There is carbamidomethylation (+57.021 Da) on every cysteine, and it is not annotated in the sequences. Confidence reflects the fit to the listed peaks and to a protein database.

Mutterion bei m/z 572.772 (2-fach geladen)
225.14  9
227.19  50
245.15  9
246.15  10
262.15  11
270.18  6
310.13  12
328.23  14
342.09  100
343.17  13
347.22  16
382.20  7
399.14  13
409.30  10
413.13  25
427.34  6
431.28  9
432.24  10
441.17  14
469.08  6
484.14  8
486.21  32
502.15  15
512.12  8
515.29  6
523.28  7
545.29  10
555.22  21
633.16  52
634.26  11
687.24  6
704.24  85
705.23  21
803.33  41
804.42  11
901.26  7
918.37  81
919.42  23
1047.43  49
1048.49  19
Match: PEDVAFSHSR, 99%
Mods: none
Bond coverage: 8 of 9
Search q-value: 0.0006
Protein: Urease subunit alpha (ureC, P77837)
Protein's organism: Bacillus subtilis
Neutral mass: 1143.529 Da
Peak assignments: 227.19 b2 | 245.15 y2-NH3 | 262.15 y2 | 342.09 b3 | 382.20 y3-NH3 | 399.14 y3 | 413.13 a4 | 441.17 b4 | 469.08 y4-NH3 | 486.21 y4 | 512.12 b5 | 515.29 y9-H2O 2+ | 633.16 y5 | 634.26 y5 13C | 687.24 y6-NH3 | 704.24 y6 | 705.23 y6 13C | 803.33 y7 | 804.42 y7 13C | 901.26 y8-NH3 | 918.37 y8 | 919.42 y8 13C | 1047.43 y9 | 1048.49 y9 13C

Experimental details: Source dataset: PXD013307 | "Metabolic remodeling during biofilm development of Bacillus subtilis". The sample originates from Bacillus subtilis subsp. subtilis NCIB 3610 = ATCC 6051 = DSM 10. The proteins had been digested by trypsin. Precursors were fragmented using HCD. The fragment scans are low resolution (about ±0.5 m/z).